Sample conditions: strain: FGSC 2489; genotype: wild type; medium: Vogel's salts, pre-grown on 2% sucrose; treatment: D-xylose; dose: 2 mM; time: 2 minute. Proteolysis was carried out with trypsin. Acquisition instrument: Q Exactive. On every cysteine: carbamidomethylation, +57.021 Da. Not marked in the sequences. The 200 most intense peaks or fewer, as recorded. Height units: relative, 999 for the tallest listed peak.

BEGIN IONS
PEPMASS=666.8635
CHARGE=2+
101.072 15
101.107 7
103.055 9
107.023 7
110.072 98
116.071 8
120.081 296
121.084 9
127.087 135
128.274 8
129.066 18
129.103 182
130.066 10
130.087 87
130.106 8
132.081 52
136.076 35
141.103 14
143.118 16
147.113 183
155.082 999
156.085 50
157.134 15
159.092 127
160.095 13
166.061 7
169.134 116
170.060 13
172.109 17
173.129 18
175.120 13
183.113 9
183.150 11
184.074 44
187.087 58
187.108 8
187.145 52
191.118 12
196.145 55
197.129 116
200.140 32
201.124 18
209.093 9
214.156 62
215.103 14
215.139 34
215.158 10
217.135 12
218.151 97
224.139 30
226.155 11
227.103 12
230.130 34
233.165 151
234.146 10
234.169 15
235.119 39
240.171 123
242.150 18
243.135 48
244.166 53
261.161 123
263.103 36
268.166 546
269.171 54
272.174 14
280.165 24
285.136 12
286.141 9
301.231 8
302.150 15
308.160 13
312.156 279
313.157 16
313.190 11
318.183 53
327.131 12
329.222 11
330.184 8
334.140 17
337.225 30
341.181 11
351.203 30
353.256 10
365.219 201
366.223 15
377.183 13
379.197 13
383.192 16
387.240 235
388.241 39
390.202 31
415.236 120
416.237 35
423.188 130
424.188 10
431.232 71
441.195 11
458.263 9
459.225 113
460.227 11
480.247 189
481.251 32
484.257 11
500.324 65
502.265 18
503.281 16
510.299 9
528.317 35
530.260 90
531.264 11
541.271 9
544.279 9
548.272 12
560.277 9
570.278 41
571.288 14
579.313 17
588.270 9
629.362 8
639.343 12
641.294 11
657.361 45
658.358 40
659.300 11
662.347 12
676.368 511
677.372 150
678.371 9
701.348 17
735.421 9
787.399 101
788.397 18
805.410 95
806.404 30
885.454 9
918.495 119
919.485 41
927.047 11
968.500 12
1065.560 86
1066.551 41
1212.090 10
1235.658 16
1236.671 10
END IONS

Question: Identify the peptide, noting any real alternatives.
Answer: PGLFLEPVDFAK - very strong, 99%

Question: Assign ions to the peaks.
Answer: 147.113 y(1), 218.151 y(2), 365.219 y(3), 480.247 y(4), 579.313 y(5), 676.368 y(6), 805.410 y(7), 918.495 y(8), 1065.560 y(9), 1235.658 y(11), 155.082 b(2), 268.166 b(3), 415.236 b(4), 528.317 b(5), 657.361 b(6), 968.500 b(9), 129.103 y(1)-H2O, 130.087 y(1)-NH3, 200.140 y(2)-H2O, 201.124 y(2)-NH3, 787.399 y(7)-H2O, 639.343 b(6)-H2O, 127.087 a(2), 240.171 a(3), 387.240 a(4), 500.324 a(5), 629.362 a(6), 169.134 internal PV-CO, 187.108 internal VD-CO, 197.129 internal PV, 209.093 internal EP-H2O, 215.103 internal VD, 215.139 internal LE-CO, 227.103 internal EP, 233.165 internal LF-CO, 243.135 internal LE, 261.161 internal LF, 263.103 internal DF, 312.156 internal PVD, 318.183 internal GLF, 334.140 internal DFA, 390.202 internal FLE, 441.195 internal EPVD, 459.225 internal PVDF, 530.260 internal PVDFA, 101.107 Imm-K, 120.081 Imm-F, 121.084 Imm-F M+1, 130.106 y(1)-H2O M+1, 156.085 b(2) M+1, 234.169 internal LF-CO M+1, 269.171 b(3) M+1, 313.157 internal PVD M+1, 366.223 y(3) M+1, 388.241 a(4) M+1, 416.237 b(4) M+1, 460.227 internal PVDF M+1, 481.251 y(4) M+1, 531.264 internal PVDFA M+1, 677.372 y(6) M+1, 678.371 y(6) M+2, 788.397 y(7)-H2O M+1, 1236.671 y(11) M+1